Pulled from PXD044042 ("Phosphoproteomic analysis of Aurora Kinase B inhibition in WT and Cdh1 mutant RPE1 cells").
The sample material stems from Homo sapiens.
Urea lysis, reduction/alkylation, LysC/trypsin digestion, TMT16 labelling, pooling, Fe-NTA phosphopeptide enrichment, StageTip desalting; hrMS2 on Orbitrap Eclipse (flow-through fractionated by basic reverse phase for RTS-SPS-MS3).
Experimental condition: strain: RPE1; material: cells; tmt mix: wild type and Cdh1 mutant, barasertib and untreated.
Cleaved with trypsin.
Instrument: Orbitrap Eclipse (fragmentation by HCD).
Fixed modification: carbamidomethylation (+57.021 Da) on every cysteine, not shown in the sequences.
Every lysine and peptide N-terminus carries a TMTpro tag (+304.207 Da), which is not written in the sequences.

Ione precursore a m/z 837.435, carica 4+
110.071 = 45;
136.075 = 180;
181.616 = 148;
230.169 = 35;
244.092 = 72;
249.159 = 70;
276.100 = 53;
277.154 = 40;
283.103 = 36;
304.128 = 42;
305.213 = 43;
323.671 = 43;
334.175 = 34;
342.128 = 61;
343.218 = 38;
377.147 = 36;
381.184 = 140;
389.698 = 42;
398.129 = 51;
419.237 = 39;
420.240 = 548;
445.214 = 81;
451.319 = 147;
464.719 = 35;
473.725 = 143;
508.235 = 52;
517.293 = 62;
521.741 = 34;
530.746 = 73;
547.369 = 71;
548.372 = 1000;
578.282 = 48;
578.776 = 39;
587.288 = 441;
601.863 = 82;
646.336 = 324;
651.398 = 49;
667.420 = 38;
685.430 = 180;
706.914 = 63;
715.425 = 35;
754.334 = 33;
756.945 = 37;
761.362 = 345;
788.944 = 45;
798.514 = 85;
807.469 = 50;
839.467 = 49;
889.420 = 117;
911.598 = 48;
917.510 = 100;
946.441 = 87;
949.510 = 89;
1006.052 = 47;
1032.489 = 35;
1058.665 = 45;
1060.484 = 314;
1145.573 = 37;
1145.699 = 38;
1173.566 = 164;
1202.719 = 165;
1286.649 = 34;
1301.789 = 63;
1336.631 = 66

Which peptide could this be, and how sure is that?
1) DPEDQGNLYIGYTM[Oxidation]QVGSFILHPK, very strong, 99%

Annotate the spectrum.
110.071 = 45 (imm. H);
136.075 = 180 (imm. Y);
181.616 = 148 (n/a);
230.169 = 35 (n/a);
244.092 = 72 (DQ internal);
249.159 = 70 (LY-CO internal);
276.100 = 53 (M[Oxidation]Q internal);
277.154 = 40 (LY internal);
283.103 = 36 (n/a);
304.128 = 42 (n/a);
305.213 = 43 (whole tag);
323.671 = 43 (n/a);
334.175 = 34 (YIG internal);
342.128 = 61 (PED internal);
343.218 = 38 (y3++);
377.147 = 36 (TM[Oxidation]Q internal);
381.184 = 140 (n/a);
389.698 = 42 (n/a);
398.129 = 51 (n/a);
419.237 = 39 (n/a);
420.240 = 548 (b1);
445.214 = 81 (n/a);
451.319 = 147 (y1);
464.719 = 35 (n/a);
473.725 = 143 (n/a);
508.235 = 52 (n/a);
517.293 = 62 (b2);
521.741 = 34 (n/a);
530.746 = 73 (n/a);
547.369 = 71 (n/a);
548.372 = 1000 (y2);
578.282 = 48 (n/a);
578.776 = 39 (n/a);
587.288 = 441 (n/a);
601.863 = 82 (y8++);
646.336 = 324 (b3);
651.398 = 49 (y9++);
667.420 = 38 (y3-H2O);
685.430 = 180 (y3);
706.914 = 63 (y10-NH3++);
715.425 = 35 (y10++);
754.334 = 33 (n/a);
756.945 = 37 (y11-CH4SO++);
761.362 = 345 (b4);
788.944 = 45 (y11++);
798.514 = 85 (y4);
807.469 = 50 (y12-CH4SO++);
839.467 = 49 (y12++);
889.420 = 117 (b5);
911.598 = 48 (y5);
917.510 = 100 (y14-CH4SO++);
946.441 = 87 (b6);
949.510 = 89 (y14++);
1006.052 = 47 (y15++);
1032.489 = 35 (a7);
1058.665 = 45 (y6);
1060.484 = 314 (b7);
1145.573 = 37 (a8);
1145.699 = 38 (y7);
1173.566 = 164 (b8);
1202.719 = 165 (y8);
1286.649 = 34 (n/a);
1301.789 = 63 (y9);
1336.631 = 66 (b9)

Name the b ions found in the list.
b1, b2, b3, b4, b5, b6, b7, b8 and b9.

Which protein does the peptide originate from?
Integrin alpha-3 (ITGA3, P26006), residues 241 to 264.

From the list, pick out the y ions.
y1, y2, y3, y4, y5, y6, y7, y8, y9, y10, y11, y12, y14 and y15.